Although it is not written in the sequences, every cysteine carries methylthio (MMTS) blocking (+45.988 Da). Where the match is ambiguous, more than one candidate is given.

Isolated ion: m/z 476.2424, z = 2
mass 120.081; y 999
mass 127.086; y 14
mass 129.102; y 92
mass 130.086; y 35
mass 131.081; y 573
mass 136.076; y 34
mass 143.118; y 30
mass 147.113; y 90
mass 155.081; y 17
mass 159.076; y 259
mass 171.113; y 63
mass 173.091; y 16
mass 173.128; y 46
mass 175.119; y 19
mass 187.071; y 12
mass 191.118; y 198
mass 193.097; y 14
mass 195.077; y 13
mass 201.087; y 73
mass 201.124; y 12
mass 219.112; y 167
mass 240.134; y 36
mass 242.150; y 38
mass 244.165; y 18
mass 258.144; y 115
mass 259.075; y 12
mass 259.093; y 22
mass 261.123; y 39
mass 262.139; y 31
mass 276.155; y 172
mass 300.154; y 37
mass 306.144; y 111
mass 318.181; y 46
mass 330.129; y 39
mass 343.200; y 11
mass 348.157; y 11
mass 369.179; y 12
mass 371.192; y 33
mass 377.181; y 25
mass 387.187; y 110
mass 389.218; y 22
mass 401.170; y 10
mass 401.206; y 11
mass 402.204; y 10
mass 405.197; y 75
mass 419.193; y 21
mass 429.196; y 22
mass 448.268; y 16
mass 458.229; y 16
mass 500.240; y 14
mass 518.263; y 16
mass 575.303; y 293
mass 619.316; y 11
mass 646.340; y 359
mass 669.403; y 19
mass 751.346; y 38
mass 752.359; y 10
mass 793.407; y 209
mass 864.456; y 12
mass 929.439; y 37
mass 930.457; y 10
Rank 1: SAFAVAEEK - very strong, 99%
Elemental formula: C42H66N10O15
Theoretical neutral mass: 950.4709 Da
Precursor mass error: -0.7 ppm
Explained intensity: 88%
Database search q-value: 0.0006
Observed mass: 950.470 Da
Order not fixed by the main ion series: S1-A2, V5-A6
Annotation: imm. F 120.081; y1-H2O 129.102; y1-NH3 130.086; a2 131.081; AV-CO internal 143.118; y1 147.113; b2 159.076; AV internal 171.113; AE-CO internal 173.091; AF-CO internal 191.118; AE internal 201.087; AF internal 219.112; AVA internal 242.150; y2-H2O 258.144; EE internal 259.093; y2 276.155; VAE internal 300.154; b3 306.144; FAV internal 318.181; AEE internal 330.129; AVAE internal 371.192; b4 377.181; y3-H2O 387.187; AFAV internal 389.218; y3 405.197; VAEE internal 429.196; y5 575.303; y6 646.340; y7 793.407

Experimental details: Taxon: Marchantia polymorpha. Protein cleavage by trypsin. The spectra come from Orbitrap Exploris 480, and fragmentation was by HCD.